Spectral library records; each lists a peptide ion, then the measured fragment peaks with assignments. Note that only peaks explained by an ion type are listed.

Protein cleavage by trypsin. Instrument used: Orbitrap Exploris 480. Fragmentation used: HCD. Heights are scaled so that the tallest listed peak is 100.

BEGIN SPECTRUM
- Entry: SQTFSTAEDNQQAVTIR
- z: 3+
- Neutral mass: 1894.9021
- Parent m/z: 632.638
Product m/z,Height,Ion
101.071,26,immonium Q
102.055,11,immonium E
120.080,8,immonium F
175.119,44,y1+
199.071,10,b2-NH3+
216.097,81,b2+
288.203,10,y2+
299.133,18,b3-H2O+
317.145,25,b3+
389.251,67,y3+
446.203,16,b4-H2O+
488.318,56,y4+
559.355,100,y5+
634.294,7,b6-H2O+
670.393,7,y6-NH3+
687.417,68,y6+
705.324,10,b7-H2O+
798.459,11,y7-NH3+
815.477,16,y7+
929.524,11,y8+
1044.549,13,y9+
1173.593,9,y10+
END SPECTRUM
Conf.: very high

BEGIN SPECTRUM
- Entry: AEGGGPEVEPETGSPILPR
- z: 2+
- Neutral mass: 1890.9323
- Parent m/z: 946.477
Product m/z,Height,Ion
173.092,2,a2+
175.119,4,y1+
201.087,2,b2+
227.102,7,internal PE
244.093,1,internal EGG
272.171,18,y2+
284.123,4,internal GPE
326.172,7,internal PEV
341.146,2,internal GGPE
355.199,1,internal GSPI
372.153,3,b5+
383.192,2,internal GPEV
385.254,6,y3+
455.214,6,internal PEVE
569.256,2,internal PETGSP
570.250,3,a7+
580.232,4,b7-H2O+
595.392,13,y5+
598.245,8,b7+
669.321,6,a8+
679.301,6,b8-H2O+
682.423,2,y6+
697.314,16,b8+
739.446,7,y7+
760.902,5,y14++
761.404,6,y14++ iso1
798.362,2,a9+
808.348,7,b9-H2O+
826.356,16,b9+
840.494,7,y8+
846.432,2,y17++
846.935,2,y17++ iso1
969.535,2,y9+
1048.570,2,y10-H2O+
1066.588,100,y10+
1177.617,4,y11-H2O+
1178.601,3,y11-NH3+
1195.630,50,y11+
1294.699,12,y12+
1297.560,2,b14+
1423.745,2,y13+
1520.786,4,y14+
1521.797,5,y14+ iso1
1620.787,1,b17+
END SPECTRUM
Conf.: very high

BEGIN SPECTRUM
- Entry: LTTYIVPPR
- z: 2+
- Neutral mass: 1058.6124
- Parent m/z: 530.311
Product m/z,Height,Ion
136.076,27,immonium Y
175.119,30,y1+
187.144,22,a2+
197.128,100,b2-H2O+
215.138,27,b2+
298.175,27,b3-H2O+
352.197,7,y3-NH3+
369.224,75,y3+
414.241,7,y7-H2O++
451.253,6,a4+
461.238,9,b4-H2O+
468.293,69,y4+
479.250,7,b4+
581.376,71,y5+
744.440,58,y6+
845.496,55,y7+
946.541,14,y8+
END SPECTRUM
Conf.: very high